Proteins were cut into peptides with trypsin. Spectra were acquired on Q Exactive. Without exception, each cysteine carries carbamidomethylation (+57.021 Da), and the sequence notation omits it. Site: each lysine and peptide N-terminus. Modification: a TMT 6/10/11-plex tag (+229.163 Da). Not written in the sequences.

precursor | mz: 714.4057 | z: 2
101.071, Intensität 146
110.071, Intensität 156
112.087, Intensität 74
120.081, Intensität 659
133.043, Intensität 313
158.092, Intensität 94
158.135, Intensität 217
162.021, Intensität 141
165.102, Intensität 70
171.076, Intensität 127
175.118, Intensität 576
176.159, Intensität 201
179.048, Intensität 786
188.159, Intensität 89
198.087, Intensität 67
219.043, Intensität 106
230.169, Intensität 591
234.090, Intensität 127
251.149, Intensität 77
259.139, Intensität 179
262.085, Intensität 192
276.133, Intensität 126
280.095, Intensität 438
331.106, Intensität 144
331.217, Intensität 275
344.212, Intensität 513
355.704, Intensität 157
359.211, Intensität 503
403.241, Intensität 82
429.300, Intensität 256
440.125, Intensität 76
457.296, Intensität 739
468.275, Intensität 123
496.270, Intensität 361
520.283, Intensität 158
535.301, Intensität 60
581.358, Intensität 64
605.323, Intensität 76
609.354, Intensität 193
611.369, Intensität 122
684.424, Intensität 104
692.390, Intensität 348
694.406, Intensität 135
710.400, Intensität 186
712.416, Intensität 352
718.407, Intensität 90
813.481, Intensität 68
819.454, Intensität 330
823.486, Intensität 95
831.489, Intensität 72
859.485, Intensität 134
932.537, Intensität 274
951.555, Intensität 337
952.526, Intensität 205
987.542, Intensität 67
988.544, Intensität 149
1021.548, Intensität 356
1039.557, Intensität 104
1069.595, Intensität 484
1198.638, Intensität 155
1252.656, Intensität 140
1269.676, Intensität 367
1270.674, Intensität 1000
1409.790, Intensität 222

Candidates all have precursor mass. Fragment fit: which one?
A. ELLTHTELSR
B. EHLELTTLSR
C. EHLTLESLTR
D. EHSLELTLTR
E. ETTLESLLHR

EHLTLESLTR, choice C. Number of matched b and y ions: 6 for A, 9 for B, 15 for C, 8 for D and 4 for E.

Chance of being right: 0.99
Fragment annotation: 110.071 is Imm-H, 112.087 is Imm-R-NH3, 158.092 is y1-NH3, 175.118 is y1, 230.169 is cleaved tag, 259.139 is y2-NH3, 331.217 is a1, 359.211 is b1, 403.241 is b5-H2O++, 468.275 is a2, 496.270 is b2, 520.283 is b7++, 535.301 is y9++, 581.358 is a3, 605.323 is y5, 609.354 is b3, 692.390 is b4-H2O, 710.400 is b4, 718.407 is y6, 819.454 is y7, 823.486 is b5, 932.537 is y8, 952.526 is b6, 1021.548 is b7-H2O, 1039.557 is b7, 1069.595 is y9